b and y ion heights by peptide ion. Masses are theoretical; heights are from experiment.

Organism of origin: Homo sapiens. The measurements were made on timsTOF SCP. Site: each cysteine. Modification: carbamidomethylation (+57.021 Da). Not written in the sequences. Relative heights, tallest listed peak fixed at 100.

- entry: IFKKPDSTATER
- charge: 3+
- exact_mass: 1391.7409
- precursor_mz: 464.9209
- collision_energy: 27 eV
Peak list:
  405.209 46 [y3]
  476.246 64 [y4]
  502.754 97 [y9++]
  577.294 67 [y5]
  640.336 100 [y11++]
  664.326 51 [y6]
  729.429 34 [b6]
  876.406 65 [y8]
  1004.501 16 [y9]
$$$$

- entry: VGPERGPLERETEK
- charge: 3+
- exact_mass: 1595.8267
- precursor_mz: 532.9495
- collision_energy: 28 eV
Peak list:
  501.267 88 [y8++]
  539.294 24 [b5]
  610.823 73 [b11++]
  662.347 43 [y5]
  693.368 62 [b7]
  720.876 100 [y12++]
  725.868 70 [b13++]
  749.386 59 [y13++]
$$$$

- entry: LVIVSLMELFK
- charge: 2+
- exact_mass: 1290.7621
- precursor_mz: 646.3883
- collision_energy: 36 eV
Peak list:
  294.181 85 [y2]
  326.244 77 [b3]
  407.265 47 [y3]
  536.308 61 [y4]
  667.348 17 [y5]
  780.432 49 [y6]
  867.464 100 [y7]
  966.533 48 [y8]
  1079.617 84 [y9]
$$$$

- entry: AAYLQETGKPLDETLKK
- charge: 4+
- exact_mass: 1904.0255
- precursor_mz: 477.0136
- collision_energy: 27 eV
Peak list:
  306.145 100 [b3]
  388.292 56 [y3]
  419.229 78 [b4]
  472.277 85 [y8++]
  489.340 99 [y4]
  536.324 43 [y9++]
  615.359 94 [y11++]
  618.382 75 [y5]
  679.880 86 [y12++]
  733.409 24 [y6]
  743.909 69 [y13++]
  800.451 81 [y14++]
  846.493 52 [y7]
  943.546 40 [y8]
$$$$

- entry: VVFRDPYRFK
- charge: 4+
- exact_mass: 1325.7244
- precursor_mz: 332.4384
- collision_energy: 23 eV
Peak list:
  355.703 83 [y5++]
  450.282 75 [y3]
  491.267 92 [y7++]
  564.801 100 [y8++]
  613.346 88 [y4]
  614.335 57 [y9++]
  710.398 39 [y5]
  714.393 18 [b6]
  825.425 66 [y6]
$$$$

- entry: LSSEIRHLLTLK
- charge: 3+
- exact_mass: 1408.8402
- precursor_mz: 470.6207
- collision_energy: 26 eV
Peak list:
  260.197 49 [y2]
  474.329 73 [y4]
  587.413 46 [y5]
  605.369 96 [y10++]
  648.885 100 [y11++]
  686.383 16 [b6]
  936.526 48 [b8]
  1150.658 29 [b10]
$$$$

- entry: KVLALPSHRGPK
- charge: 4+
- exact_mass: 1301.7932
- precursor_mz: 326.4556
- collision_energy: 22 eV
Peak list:
  297.677 65 [y5++]
  341.255 44 [b3]
  389.720 65 [y7++]
  412.292 100 [b4]
  457.288 37 [y4]
  525.376 26 [b5]
  594.347 44 [y5]
  681.379 46 [y6]
$$$$

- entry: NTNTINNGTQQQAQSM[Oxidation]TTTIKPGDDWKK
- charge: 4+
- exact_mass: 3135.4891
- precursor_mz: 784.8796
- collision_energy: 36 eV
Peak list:
  216.098 47 [b2]
  330.141 68 [b3]
  431.188 92 [b4]
  544.273 78 [b5]
  658.315 12 [b6]
  812.406 92 [y14++]
  876.435 36 [y15++]
  911.954 41 [y16++]
  975.983 67 [y17++]
  1040.012 100 [y18++]
  1104.042 6 [y19++]
  1461.207 7 [y26++]
$$$$

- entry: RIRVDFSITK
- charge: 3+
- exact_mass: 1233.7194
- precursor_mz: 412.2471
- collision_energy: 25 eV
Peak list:
  248.160 18 [y2]
  320.698 39 [b5++]
  361.245 31 [y3]
  394.232 33 [b6++]
  437.748 100 [b7++]
  448.277 18 [y4]
  494.290 55 [b8++]
  544.814 35 [b9++]
  595.345 17 [y5]
  640.389 23 [b5]
  710.372 12 [y6]
  874.489 45 [b7]
  987.573 24 [b8]
$$$$

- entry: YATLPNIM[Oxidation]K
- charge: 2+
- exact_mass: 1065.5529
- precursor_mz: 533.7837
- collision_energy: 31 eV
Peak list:
  235.108 84 [b2]
  294.148 62 [y2]
  336.155 58 [b3]
  407.232 75 [y3]
  449.239 71 [b4]
  618.328 89 [y5]
  731.412 100 [y6]
  832.460 43 [y7]
  903.497 87 [y8]
$$$$